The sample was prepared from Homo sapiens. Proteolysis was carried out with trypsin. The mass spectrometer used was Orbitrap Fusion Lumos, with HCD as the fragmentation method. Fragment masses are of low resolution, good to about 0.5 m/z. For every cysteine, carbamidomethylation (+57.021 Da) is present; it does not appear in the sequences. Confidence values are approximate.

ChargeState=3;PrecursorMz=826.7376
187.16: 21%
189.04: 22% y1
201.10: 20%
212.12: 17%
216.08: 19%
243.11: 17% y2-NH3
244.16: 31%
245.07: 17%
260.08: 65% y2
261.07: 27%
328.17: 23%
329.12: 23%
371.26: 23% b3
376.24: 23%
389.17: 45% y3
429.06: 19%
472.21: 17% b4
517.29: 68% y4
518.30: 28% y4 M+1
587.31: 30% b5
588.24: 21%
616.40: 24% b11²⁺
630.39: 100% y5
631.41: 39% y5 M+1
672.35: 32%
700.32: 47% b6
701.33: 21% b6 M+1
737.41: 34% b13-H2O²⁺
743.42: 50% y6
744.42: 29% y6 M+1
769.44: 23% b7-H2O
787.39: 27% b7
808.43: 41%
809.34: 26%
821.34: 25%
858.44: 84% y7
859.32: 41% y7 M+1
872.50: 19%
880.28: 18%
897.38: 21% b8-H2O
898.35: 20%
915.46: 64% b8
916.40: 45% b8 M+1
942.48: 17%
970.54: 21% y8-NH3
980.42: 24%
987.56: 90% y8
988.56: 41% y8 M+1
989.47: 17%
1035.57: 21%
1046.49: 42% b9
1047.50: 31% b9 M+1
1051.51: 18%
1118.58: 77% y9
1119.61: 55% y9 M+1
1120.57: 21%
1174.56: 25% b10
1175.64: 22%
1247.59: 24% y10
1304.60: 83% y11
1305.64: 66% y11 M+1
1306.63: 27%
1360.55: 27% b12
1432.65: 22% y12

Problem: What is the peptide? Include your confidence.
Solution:
1) KLETDISQMQGEMEDILQEAR(+14.02) [90%]